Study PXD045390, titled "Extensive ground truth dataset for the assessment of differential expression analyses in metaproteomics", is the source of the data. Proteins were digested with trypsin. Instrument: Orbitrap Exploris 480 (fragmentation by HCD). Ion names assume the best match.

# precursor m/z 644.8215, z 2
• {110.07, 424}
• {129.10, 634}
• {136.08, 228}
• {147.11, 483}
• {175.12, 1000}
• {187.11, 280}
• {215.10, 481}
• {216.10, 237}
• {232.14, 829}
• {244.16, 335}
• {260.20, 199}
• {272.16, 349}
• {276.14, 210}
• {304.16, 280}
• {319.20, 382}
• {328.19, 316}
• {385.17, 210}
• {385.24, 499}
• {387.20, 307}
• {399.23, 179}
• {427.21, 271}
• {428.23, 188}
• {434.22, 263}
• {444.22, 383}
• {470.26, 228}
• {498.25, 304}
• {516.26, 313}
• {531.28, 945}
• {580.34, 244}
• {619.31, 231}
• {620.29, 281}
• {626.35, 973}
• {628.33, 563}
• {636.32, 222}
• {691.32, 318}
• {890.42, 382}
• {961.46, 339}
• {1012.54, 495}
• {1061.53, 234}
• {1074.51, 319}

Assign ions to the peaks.
y1 at 147.11, y6 at 620.29, y7 at 691.32, y9 at 890.42, y10 at 961.46, b2 at 215.10, b3 at 328.19, b4 at 399.23, b5 at 470.26, y1-H2O at 129.10, a2 at 187.11, parent-NH3++ at 636.32

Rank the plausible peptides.
DVLAAQAGANAC(cam)K 99%

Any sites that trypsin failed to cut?
Missed cleavages: none.

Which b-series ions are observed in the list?
b2, b3, b4 and b5.